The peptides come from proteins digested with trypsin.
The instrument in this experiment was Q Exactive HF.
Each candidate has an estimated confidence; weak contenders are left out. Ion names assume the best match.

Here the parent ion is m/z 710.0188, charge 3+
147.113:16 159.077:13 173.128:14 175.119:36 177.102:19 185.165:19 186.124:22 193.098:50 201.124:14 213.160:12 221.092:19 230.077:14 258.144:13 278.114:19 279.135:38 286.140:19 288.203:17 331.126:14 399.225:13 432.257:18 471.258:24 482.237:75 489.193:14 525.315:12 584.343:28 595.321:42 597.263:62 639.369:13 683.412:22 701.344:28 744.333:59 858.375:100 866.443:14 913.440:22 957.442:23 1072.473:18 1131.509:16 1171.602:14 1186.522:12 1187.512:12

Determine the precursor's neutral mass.
Evaluating 3 × (m/z − 1.00728) gives 2127.035 Da.

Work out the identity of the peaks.
175.12: y1
482.24: y4
597.26: y5
744.33: y6
858.38: y7
957.44: y8
1072.47: y9
1186.52: y10
186.12: b2
471.26: b5
584.34: b6
683.41: b7
1171.60: b12
159.08: int. SA
185.17: int. VI-CO
213.16: int. VI
230.08: int. ND
258.14: int. VSA
286.14: int. DAV
331.13: int. TND
399.23: int. DAVI

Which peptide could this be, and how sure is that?
GKDAVIVSATNDVNFDGSYR
P(correct): 0.99
Lower-ranked matches: nothing close

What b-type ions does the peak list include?
b2, b5, b6, b7 and b12.

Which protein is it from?
Endocuticle structural glycoprotein Abd-3 (Abd-3, A0A222NTA2, Locusta migratoria), residues 13 to 32.